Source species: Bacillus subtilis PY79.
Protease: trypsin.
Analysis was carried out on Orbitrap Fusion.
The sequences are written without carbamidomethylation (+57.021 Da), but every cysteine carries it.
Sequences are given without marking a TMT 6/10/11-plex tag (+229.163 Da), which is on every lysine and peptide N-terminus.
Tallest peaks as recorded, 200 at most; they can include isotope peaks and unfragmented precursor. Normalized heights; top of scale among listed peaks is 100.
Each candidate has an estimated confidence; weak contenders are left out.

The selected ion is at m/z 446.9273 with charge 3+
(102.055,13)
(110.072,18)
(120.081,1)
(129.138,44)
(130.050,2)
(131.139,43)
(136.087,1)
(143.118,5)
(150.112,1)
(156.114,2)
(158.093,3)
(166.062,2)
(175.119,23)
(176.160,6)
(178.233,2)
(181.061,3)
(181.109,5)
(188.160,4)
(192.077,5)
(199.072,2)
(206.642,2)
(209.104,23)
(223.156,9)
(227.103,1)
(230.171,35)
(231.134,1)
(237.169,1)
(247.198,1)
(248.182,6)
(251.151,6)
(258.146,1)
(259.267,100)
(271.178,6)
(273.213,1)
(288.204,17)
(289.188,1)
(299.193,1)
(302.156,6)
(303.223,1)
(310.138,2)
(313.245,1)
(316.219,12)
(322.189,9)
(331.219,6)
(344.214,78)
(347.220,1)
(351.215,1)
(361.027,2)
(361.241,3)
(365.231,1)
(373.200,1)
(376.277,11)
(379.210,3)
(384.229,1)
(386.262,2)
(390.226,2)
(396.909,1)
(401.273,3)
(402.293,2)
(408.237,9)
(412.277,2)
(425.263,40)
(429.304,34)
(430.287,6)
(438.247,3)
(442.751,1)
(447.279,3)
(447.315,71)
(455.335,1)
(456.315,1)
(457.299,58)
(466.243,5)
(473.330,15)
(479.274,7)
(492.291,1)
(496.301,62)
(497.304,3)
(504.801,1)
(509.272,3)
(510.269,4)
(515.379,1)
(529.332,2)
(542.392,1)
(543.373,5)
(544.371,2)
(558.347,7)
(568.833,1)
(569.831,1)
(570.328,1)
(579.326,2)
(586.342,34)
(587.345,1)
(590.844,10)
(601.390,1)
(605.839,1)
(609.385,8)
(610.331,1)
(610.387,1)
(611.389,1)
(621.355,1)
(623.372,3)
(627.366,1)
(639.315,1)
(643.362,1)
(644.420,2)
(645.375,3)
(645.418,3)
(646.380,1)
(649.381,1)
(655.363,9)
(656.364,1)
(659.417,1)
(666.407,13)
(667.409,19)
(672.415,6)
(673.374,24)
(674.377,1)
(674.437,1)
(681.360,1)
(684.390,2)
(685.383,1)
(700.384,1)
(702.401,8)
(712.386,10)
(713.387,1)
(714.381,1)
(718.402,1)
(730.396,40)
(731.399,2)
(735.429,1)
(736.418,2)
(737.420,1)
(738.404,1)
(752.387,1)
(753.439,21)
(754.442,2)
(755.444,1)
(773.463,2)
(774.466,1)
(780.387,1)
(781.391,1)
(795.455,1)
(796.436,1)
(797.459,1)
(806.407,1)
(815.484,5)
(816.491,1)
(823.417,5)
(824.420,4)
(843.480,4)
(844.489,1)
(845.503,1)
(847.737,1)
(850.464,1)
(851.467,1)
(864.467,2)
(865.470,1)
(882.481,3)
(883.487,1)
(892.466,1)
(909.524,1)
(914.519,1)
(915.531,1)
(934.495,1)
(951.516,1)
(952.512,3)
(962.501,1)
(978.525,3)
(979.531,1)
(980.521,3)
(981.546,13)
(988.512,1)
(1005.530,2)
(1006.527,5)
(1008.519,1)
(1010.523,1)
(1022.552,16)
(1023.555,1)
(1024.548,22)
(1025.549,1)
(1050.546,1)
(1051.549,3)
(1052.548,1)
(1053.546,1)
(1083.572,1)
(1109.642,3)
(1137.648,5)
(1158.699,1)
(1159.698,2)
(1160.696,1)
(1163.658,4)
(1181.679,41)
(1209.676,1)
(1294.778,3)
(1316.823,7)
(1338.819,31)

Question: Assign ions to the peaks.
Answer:
mz,ion
175.119,y1
288.204,y2
425.263,y3
496.301,y4
609.385,y5
666.407,y6
753.439,y7
882.481,y8
344.214,b1
457.299,b2
586.342,b3
673.374,b4
730.396,b5
843.480,b6
914.519,b7
158.093,y1-NH3
271.178,y2-NH3
408.237,y3-NH3
479.274,y4-NH3
649.381,y6-NH3
735.429,y7-H2O
736.418,y7-NH3
864.467,y8-H2O
655.363,b4-H2O
712.386,b5-H2O
316.219,a1
429.304,a2
558.347,a3
645.375,a4
702.401,a5
815.484,a6
181.109,int(AH-CO)
209.104,int(AH)
223.156,int(HI-CO)
251.151,int(HI)
258.146,int(SGI)
322.189,int(IAH)
379.210,int(GIAH)
102.055,Imm-E
110.072,Imm-H
230.171,tag ion
129.138,reporter
131.139,reporter
497.304,y4+i
587.345,b3+i
610.387,y5+i
611.389,y5+2i
646.380,a4+i
656.364,b4-H2O+i
674.377,b4+i
713.387,b5-H2O+i
731.399,b5+i
737.420,y7-NH3+i
754.442,y7+i
755.444,y7+2i
816.491,a6+i
844.489,b6+i
865.470,y8-H2O+i
883.487,y8+i
915.531,b7+i

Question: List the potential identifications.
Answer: NIESGIAHIR - near certain

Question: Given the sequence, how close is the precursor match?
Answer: The calculated m/z is 446.9279, so the error is -1.3 ppm.

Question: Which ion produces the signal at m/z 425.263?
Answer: m/z 425.263 corresponds to y3, i.e. the last 3 residues (HIR), charge 1+.

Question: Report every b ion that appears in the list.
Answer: b1, b2, b3, b4, b5, b6 and b7.